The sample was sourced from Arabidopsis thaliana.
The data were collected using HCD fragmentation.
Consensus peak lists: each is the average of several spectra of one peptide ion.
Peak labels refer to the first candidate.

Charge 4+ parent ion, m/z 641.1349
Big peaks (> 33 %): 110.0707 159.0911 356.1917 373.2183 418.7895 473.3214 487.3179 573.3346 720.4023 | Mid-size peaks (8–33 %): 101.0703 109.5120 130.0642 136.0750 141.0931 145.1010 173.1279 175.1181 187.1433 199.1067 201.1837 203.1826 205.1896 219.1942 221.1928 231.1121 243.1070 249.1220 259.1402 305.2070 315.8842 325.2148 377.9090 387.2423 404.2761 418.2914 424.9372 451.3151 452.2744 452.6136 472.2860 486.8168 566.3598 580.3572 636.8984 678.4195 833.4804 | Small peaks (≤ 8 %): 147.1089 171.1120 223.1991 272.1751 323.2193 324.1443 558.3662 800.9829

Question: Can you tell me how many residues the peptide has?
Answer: 16 residues in total.

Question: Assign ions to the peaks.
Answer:
y1 +R 175.1181
y3 +PT 373.2183
y4 +V 472.2860
y5 +T 573.3346
y6 +F 720.4023
y7 +L 833.4804
b1 +[iTRAQ8plex]-V 404.2761
b2(2+) +K[iTRAQ8plex] 418.7895
b3(2+) +H 487.3179
b3(3+) 325.2148
b4(2+) +W 580.3572
b4(3+) 387.2423
b5(2+) +I 636.8984
b5(3+) 424.9372
b8(2+) +TIN 800.9829
y2-NH3 259.1402
y3-NH3 356.1917
b6-H2O(2+) 678.4195
internal-PT-CO 171.1120
internal-PT 199.1067
internal-FT-H2O 231.1121
internal-NQ 243.1070
internal-FT 249.1220
internal-HW 324.1443
Imm-Q 101.0703
Imm-H 110.0707
Imm-W 159.0911
tag ion 305.2070

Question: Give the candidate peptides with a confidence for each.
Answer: {"[iTRAQ8plex]-VK[iTRAQ8plex]HWITINQLFTVPTR": "almost certain, 99%"}

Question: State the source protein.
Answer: Myrosinase 2 (TGG2, Q9C5C2), residues 209 to 224.

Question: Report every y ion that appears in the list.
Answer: y1, y3, y4, y5, y6 and y7.

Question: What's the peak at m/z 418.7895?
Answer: For m/z 418.7895, the assignment is b2(2+): the first 2 residues (VK), charge 2+.

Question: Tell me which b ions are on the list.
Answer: b1, b2, b3, b4, b5 and b8.